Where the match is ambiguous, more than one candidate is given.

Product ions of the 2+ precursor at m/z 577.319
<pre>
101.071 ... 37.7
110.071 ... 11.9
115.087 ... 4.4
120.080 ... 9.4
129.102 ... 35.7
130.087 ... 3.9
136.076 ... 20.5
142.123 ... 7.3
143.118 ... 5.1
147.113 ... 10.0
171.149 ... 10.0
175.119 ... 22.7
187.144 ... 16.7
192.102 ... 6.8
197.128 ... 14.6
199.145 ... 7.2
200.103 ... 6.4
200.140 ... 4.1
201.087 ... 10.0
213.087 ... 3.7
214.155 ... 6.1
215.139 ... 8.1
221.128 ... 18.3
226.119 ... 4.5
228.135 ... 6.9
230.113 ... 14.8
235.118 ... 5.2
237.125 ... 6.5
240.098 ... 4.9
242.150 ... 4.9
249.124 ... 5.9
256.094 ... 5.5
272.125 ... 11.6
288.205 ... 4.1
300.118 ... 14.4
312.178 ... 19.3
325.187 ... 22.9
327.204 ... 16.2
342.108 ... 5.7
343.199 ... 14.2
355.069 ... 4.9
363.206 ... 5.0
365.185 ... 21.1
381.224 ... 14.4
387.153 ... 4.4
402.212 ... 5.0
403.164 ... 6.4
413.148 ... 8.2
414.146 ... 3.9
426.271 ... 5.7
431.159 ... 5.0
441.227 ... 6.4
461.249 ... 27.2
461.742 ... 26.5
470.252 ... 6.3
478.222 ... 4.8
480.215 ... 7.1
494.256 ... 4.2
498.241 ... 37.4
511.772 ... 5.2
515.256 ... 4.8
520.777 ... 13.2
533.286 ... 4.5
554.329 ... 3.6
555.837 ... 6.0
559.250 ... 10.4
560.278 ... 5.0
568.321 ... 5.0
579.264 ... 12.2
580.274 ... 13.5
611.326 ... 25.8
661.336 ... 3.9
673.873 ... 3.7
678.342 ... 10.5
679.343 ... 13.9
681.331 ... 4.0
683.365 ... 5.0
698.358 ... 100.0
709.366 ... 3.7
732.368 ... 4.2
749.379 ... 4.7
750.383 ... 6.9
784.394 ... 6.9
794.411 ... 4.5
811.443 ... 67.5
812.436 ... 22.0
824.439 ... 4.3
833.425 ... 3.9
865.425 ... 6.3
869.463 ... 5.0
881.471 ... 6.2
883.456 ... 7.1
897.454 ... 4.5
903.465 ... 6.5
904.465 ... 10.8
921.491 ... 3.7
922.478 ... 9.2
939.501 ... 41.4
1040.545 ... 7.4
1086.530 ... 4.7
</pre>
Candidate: LTQLSLGEHR
Match probability: 50%
Alternatives: LTQISLGEHR [50%]
The I/L forms fit the peaks equally well.
Ions assigned (first sequence): [(101.071, "Q immonium"), (110.071, "H immonium"), (175.119, "y1"), (187.144, "a2"), (197.128, "b2-H2O"), (214.155, "int(QL-CO)"), (215.139, "b2"), (230.113, "int(TQ)"), (242.150, "int(QL)"), (312.178, "y2"), (325.187, "b3-H2O"), (343.199, "b3"), (461.249, "y8-H2O²⁺"), (461.742, "y8-NH3²⁺"), (470.252, "y8²⁺"), (498.241, "y4"), (511.772, "y9-H2O²⁺"), (520.777, "y9²⁺"), (568.321, "precursor-H2O²⁺"), (611.326, "y5"), (681.331, "y6-NH3"), (698.358, "y6"), (794.411, "y7-NH3"), (811.443, "y7"), (921.491, "y8-H2O"), (922.478, "y8-NH3"), (939.501, "y8"), (1040.545, "y9")]

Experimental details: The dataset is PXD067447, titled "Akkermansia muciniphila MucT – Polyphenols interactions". Sample: Akkermansia muciniphila ATCC BAA-835. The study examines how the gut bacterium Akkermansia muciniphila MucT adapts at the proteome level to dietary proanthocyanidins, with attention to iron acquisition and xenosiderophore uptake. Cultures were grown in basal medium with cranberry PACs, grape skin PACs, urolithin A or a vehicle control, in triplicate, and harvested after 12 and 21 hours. Sample conditions: strain: MucT (ATCC BAA-835); material: cells; medium: basal medium; treatment: vehicle control; time: 12 h. Peptides were generated by digestion with trypsin. The peptide ions were fragmented by HCD; the mass spectrometer was Orbitrap Exploris 480.